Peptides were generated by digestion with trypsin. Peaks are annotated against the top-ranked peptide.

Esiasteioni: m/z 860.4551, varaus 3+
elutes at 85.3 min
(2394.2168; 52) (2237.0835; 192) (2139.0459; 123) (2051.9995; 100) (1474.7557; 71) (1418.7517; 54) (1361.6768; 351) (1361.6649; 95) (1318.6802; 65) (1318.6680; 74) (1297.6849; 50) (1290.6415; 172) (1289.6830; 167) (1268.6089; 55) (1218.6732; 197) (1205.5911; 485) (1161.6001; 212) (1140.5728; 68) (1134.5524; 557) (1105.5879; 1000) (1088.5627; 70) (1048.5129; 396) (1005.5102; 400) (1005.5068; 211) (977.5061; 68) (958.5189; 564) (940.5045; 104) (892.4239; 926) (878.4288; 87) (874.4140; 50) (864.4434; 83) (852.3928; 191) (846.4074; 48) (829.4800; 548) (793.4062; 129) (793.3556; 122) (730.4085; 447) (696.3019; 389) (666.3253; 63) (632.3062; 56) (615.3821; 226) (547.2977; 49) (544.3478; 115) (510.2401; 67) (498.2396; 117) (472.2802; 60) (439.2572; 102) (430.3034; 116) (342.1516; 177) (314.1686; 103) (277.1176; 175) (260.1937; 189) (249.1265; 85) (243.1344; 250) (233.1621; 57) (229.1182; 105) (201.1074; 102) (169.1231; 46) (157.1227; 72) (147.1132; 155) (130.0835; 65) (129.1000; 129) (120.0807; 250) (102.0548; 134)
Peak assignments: 147.11: y1+, 260.19: y2+, 430.30: y4+, 544.35: y5+, 615.38: y6+, 730.41: y7+, 829.48: y8+, 958.52: y9+, 1105.59: y10+, 1218.67: y11+, 1418.75: y13+, 498.24: b5+, 666.33: b7+, 852.39: b9+, 1048.51: b11+, 1161.60: b12+, 1290.64: b13+, 1361.68: b14+, 1474.76: b15+, 940.50: y9-H2O+, 1088.56: y10-NH3+, 1297.68: b14-CH4SO+, 129.10: a2+, 243.13: LE internal, 277.12: FE internal, 314.17: LEA internal, 439.26: EPVL internal, 510.24: PPM(+15.99)PA internal, 102.05: immonium E, 120.08: immonium F
Candidate: GVPPM(+15.99)PAGEPVLEAIFEVDANGILK 99%
Modified residues: oxidation on M5
Calculated mass: 2578.3353 Da
Share of listed intensity explained: 55%
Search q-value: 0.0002
Residues the ladder does not order: G1-M5, P6-A7, G8-E9, P10-V11, G22-I23
Apparently also in the isolation window: LDNPSGSLEFHLEYVFNGSPDIK (3+), giving 229.12: b2+, 472.28: y4+, 1268.61: y11+, 2052.00: y18+, 2139.05: y19+